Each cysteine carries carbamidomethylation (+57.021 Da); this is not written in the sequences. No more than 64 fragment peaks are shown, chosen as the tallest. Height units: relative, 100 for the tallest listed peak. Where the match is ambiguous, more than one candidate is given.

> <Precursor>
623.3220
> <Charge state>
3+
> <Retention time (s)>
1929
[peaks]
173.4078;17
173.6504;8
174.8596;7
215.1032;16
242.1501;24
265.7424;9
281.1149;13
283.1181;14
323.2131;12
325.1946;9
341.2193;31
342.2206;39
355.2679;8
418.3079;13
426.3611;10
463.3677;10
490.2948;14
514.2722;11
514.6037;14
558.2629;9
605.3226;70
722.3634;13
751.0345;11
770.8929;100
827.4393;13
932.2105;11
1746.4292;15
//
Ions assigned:
m/z 722.36: y13++
m/z 770.89: y14++
m/z 827.44: y15++
m/z 215.10: b2+
m/z 341.22: internal GVLA
Assignment: DVLPDDQRGDEIGVLAR, probability 0.60
Precursor neutral mass: 1866.944 Da

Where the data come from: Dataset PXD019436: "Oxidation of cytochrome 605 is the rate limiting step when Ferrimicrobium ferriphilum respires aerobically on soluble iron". This sample is of Ferrimicrobium acidiphilum DSM 19497 origin. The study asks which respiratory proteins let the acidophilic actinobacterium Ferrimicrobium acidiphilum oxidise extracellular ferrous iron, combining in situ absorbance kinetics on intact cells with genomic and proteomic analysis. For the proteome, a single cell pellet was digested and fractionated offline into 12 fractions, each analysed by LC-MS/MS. Digestion: trypsin. Instrument: Orbitrap Fusion; fragmentation: HCD.